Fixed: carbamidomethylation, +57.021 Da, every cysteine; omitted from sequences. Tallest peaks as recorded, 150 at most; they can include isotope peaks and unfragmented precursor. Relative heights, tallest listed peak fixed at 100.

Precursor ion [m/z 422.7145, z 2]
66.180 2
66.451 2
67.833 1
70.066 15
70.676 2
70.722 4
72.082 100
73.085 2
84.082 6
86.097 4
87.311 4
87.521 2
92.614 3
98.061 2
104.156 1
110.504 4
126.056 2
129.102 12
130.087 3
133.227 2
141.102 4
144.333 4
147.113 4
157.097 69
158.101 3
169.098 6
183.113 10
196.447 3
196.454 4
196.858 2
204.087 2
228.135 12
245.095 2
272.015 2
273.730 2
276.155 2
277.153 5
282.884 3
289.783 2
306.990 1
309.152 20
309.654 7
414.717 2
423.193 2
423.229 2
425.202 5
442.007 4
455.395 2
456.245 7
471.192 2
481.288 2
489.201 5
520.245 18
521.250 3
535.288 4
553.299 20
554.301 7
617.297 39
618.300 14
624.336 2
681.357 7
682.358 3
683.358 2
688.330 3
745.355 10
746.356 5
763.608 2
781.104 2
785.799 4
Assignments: y1 +K 147.113, y2 +E 276.155, y4 +PM(ox) 520.245, y5 +P 617.297, y5++ 309.152, y6 +A 688.330, y7 +G 745.355, b2 +VG 157.097, b3 +A 228.135, y1-NH3 130.087, y4-CH4SO 456.245, y5-CH4SO 553.299, y5-CH4SO++ 277.153, y6-CH4SO 624.336, y7-CH4SO 681.357, a2 129.102, internal AP-CO 141.102, internal AP 169.098, internal PM(ox) 245.095, internal PPM(ox)E 471.192, Imm-P 70.066, Imm-V 72.082, Imm-K-NH3 84.082, Imm-V 13C 73.085, b2 13C 158.101, y5++ 13C 309.654, y4 13C 521.250, y5-CH4SO 13C 554.301, y5 13C 618.300, y7-CH4SO 13C 682.358, y7-CH4SO 13C2 683.358, y7 13C 746.356
Candidate sequences:
  VGAPPM(ox)EK: 0.99
Mods: oxidation on M6
Explained intensity: 80%
Bonds covered: 6 of 7
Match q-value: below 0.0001
Species: Sparus aurata

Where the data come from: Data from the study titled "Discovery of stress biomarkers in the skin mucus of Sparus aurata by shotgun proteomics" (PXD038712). Sample origin: Sparus aurata. The sample: material: skin mucus; treatment: repeated net-handling. The protease used was trypsin. Analysis was carried out on Q Exactive.